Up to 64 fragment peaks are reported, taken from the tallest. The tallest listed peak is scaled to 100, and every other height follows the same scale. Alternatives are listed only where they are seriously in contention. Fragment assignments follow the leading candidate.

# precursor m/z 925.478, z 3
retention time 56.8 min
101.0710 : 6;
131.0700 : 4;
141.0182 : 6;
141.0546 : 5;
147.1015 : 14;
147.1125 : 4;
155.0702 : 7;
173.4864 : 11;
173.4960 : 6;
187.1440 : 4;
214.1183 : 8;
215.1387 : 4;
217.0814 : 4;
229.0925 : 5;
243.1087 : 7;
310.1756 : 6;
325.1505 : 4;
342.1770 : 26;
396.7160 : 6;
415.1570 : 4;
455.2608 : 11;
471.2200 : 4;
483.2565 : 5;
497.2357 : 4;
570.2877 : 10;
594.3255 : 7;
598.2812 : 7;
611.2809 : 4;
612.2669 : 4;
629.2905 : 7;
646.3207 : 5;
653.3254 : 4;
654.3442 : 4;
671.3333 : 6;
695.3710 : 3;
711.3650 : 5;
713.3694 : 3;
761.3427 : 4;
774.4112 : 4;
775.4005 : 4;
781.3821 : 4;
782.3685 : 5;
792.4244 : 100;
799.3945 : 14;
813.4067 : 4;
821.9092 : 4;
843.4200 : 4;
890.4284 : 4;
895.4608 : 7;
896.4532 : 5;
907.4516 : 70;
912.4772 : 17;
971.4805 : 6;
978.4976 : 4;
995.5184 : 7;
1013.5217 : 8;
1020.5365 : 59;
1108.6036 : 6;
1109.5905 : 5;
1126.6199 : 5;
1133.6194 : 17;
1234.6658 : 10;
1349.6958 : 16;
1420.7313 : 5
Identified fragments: 101.0710 is immonium Q | 147.1125 is y1 | 187.1440 is internal LT-CO | 214.1183 is b2 | 215.1387 is internal LT | 217.0814 is internal DT | 229.0925 is internal NN | 243.1087 is internal NQ | 310.1756 is y2 | 325.1505 is b3-NH3 | 342.1770 is b3 | 396.7160 is y7++ | 415.1570 is internal NNAD | 455.2608 is b4 | 471.2200 is internal NQLD | 483.2565 is internal PTGNL | 570.2877 is b5 | 594.3255 is y5 | 646.3207 is internal PTGNLY | 653.3254 is b6-H2O | 671.3333 is b6 | 695.3710 is y6 | 774.4112 is y7-H2O | 775.4005 is y7-NH3 | 781.3821 is b7-H2O | 782.3685 is b7-NH3 | 792.4244 is y7 | 799.3945 is b7 | 890.4284 is y8-NH3 | 907.4516 is y8 | 912.4772 is b8 | 995.5184 is b9-H2O | 1013.5217 is b9 | 1020.5365 is y9 | 1108.6036 is b10-H2O | 1109.5905 is b10-NH3 | 1133.6194 is y10 | 1234.6658 is y11 | 1349.6958 is y12 | 1420.7313 is y13
Leading candidate: VNQLDTQLTLNNADTLIDPTGNLYK 99%
Chemical formula: C120H196N32O43; Calculated monoisotopic mass: 2773.4134 Da; Bonds covered: 19 of 24; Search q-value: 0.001; Precursor neutral mass: 2773.412 Da; Order not shown by the fragments: V1-N2, L10-N12, G21-L23

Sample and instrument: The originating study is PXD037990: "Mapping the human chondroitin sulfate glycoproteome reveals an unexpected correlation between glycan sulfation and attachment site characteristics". Sample details: organism: Homo sapiens; material: urine; clinical group: healthy; extract: strong anion exchange enriched chondroitin sulfate glycopeptides. The protease used was trypsin. Spectra were acquired by HCD fragmentation; the instrument was Orbitrap Fusion.